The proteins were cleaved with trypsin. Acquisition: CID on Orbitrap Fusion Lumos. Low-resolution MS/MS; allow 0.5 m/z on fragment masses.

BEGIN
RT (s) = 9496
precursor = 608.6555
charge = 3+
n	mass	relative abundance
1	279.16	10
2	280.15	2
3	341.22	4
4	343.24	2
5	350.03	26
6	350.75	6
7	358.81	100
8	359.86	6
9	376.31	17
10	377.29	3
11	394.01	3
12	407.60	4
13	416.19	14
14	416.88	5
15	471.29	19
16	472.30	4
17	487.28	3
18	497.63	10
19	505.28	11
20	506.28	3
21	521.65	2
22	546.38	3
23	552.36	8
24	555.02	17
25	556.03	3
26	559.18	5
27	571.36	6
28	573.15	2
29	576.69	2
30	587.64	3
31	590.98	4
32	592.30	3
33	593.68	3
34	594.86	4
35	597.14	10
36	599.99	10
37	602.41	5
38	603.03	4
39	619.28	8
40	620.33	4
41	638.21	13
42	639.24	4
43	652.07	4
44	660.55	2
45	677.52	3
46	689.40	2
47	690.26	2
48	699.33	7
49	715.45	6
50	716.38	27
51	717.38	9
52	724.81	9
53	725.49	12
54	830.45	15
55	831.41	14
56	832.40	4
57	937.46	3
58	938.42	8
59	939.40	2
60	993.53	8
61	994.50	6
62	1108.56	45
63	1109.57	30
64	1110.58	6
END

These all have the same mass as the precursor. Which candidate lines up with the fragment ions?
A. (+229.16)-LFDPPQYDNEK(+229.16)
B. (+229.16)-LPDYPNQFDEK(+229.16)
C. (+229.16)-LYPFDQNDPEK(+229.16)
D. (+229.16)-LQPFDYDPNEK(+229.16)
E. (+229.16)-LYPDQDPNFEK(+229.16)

(+229.16)-LQPFDYDPNEK(+229.16), listed as D.

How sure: 99%
Fragment annotation: 343.24 b1, 358.81 y4(2+), 376.31 y1, 377.29 y1+i, 416.19 y5(2+) or b5(2+), 471.29 b2, 472.30 b2+i, 487.28 y2-18, 497.63 y6(2+) or b6(2+), 505.28 y2, 506.28 y2+i, 555.02 b7(2+) or y7(2+), 619.28 y3, 620.33 y3+i, 677.52 y9(2+), 699.33 y4-17, 715.45 b4, 716.38 y4, 717.38 y4+i, 724.81 b10(2+), 830.45 b5, 993.53 b6, 1108.56 b7